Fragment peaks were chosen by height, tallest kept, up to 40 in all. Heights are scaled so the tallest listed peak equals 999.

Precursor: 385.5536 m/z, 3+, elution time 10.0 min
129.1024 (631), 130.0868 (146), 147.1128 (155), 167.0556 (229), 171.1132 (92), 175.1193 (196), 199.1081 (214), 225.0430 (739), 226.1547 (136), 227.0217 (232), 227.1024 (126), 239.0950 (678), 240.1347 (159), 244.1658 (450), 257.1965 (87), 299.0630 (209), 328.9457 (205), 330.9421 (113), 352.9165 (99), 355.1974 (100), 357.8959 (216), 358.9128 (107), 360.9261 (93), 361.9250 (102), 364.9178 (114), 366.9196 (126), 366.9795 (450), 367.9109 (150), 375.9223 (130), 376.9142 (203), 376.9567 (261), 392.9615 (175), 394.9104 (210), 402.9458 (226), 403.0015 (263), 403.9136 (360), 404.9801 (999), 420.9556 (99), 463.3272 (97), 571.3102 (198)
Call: TPEKKPTEPK (fairly confident)
Mods: none | Theoretical neutral mass: 1153.6343 Da | Backbone bonds with an ion: 4 of 9 | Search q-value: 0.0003 | Protein's organism: Homo sapiens | Order taken from the database: T1-P2, E3-K5, P6-E8
Peak annotations:
147.11	y1
244.17	y2
571.31	y5
199.11	b2
129.10	y1-H2O
130.09	y1-NH3
226.15	y2-H2O
355.20	y3-H2O
171.11	a2

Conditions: The material is from Homo sapiens. Recorded for this sample: strain: HEK293T; material: cells; genotype: overexpression of SFB-tagged ASF1A; treatment: bait: SFB-ASF1A; extract: tandem affinity purification. Proteins were cut into peptides with trypsin. Instrument used: Q Exactive HF. Fragmentation used: HCD.